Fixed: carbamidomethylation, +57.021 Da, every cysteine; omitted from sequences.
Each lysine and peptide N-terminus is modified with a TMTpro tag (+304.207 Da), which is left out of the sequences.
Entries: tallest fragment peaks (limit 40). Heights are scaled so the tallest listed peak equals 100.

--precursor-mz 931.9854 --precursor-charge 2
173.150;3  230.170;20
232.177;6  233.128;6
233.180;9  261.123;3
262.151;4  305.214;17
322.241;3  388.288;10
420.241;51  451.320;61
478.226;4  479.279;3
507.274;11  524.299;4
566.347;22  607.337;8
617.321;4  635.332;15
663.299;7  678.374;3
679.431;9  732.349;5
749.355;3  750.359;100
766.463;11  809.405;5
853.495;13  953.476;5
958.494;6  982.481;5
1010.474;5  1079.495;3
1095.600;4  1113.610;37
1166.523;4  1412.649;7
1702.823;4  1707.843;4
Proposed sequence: DSQDPYSSLDK
Confidence in the match: high
Modifications: only the fixed ones | Molecular formula: C68[13C]14H129N15[15N]4O29 | Calculated mass: 1861.9555 Da | Share of listed intensity explained: 81% | Backbone bonds with an ion: 9 of 10 | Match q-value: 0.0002 | Taxon: Rattus norvegicus
Annotation:
173.150;3[?]  230.170;20[?]
232.177;6[?]  233.128;6[internal PY-CO]
233.180;9[?]  261.123;3[internal PY]
262.151;4[?]  305.214;17[whole tag]
322.241;3[?]  388.288;10[?]
420.241;51[b1]  451.320;61[y1]
478.226;4[?]  479.279;3[a2]
507.274;11[b2]  524.299;4[?]
566.347;22[y2]  607.337;8[a3]
617.321;4[b3-H2O]  635.332;15[b3]
663.299;7[internal PYSSLD]  678.374;3[?]
679.431;9[y3]  732.349;5[b4-H2O]
749.355;3[?]  750.359;100[b4]
766.463;11[y4]  809.405;5[?]
853.495;13[y5]  953.476;5[?]
958.494;6[?]  982.481;5[a6]
1010.474;5[b6]  1079.495;3[b7-H2O]
1095.600;4[y7-H2O]  1113.610;37[y7]
1166.523;4[b8-H2O]  1412.649;7[b10]
1702.823;4[?]  1707.843;4[?]

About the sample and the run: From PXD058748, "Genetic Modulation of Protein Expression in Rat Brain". Source organism: Rattus norvegicus. Recorded for this sample: material: whole brain. Proteolysis: trypsin. Spectra were acquired by HCD fragmentation; the instrument was Orbitrap Fusion.